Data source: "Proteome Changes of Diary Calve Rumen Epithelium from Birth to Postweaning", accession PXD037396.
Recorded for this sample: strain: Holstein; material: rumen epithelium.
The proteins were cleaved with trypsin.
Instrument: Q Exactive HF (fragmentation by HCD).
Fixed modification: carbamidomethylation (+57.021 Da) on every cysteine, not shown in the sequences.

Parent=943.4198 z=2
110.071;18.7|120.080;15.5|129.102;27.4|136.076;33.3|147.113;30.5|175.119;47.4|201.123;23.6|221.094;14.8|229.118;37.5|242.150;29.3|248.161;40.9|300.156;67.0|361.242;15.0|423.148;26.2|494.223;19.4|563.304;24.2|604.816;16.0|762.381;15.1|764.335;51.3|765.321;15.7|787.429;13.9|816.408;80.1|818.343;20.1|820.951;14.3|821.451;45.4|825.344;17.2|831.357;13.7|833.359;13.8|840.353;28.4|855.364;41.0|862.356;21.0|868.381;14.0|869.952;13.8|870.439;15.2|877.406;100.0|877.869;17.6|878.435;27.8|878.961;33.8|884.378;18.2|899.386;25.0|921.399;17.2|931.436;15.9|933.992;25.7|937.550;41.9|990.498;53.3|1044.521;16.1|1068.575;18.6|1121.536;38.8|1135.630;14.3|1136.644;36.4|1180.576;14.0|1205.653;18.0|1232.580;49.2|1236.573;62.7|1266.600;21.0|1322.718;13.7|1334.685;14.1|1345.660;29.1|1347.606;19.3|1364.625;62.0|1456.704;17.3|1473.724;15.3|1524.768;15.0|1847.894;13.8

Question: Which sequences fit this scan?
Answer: YGSDVQDMILSNAMADR
Estimated probability: 99%

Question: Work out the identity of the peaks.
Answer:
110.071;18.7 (?)|120.080;15.5 (?)|129.102;27.4 (?)|136.076;33.3 (imm. Y)|147.113;30.5 (?)|175.119;47.4 (y1)|201.123;23.6 (?)|221.094;14.8 (b2)|229.118;37.5 (?)|242.150;29.3 (?)|248.161;40.9 (?)|300.156;67.0 (?)|361.242;15.0 (?)|423.148;26.2 (b4)|494.223;19.4 (?)|563.304;24.2 (?)|604.816;16.0 (?)|762.381;15.1 (?)|764.335;51.3 (y7)|765.321;15.7 (?)|787.429;13.9 (?)|816.408;80.1 (?)|818.343;20.1 (?)|820.951;14.3 (?)|821.451;45.4 (?)|825.344;17.2 (?)|831.357;13.7 (?)|833.359;13.8 (?)|840.353;28.4 (?)|855.364;41.0 (?)|862.356;21.0 (?)|868.381;14.0 (?)|869.952;13.8 (?)|870.439;15.2 (?)|877.406;100.0 (y8)|877.869;17.6 (?)|878.435;27.8 (?)|878.961;33.8 (?)|884.378;18.2 (?)|899.386;25.0 (?)|921.399;17.2 (?)|931.436;15.9 (?)|933.992;25.7 (?)|937.550;41.9 (?)|990.498;53.3 (y9)|1044.521;16.1 (?)|1068.575;18.6 (?)|1121.536;38.8 (y10)|1135.630;14.3 (?)|1136.644;36.4 (?)|1180.576;14.0 (?)|1205.653;18.0 (?)|1232.580;49.2 (?)|1236.573;62.7 (y11)|1266.600;21.0 (?)|1322.718;13.7 (?)|1334.685;14.1 (?)|1345.660;29.1 (?)|1347.606;19.3 (y12-NH3)|1364.625;62.0 (y12)|1456.704;17.3 (?)|1473.724;15.3 (?)|1524.768;15.0 (?)|1847.894;13.8 (?)
Likely co-fragmented peptide: DLAIQLGMLDPAEKDEK, 2+, precursor 943.47. Ions: y1 147.113, b2 229.118, b3 300.156, y7 816.408, y8 931.436, y9 1044.521, y11 1232.580, y12 1345.660, y13 1473.724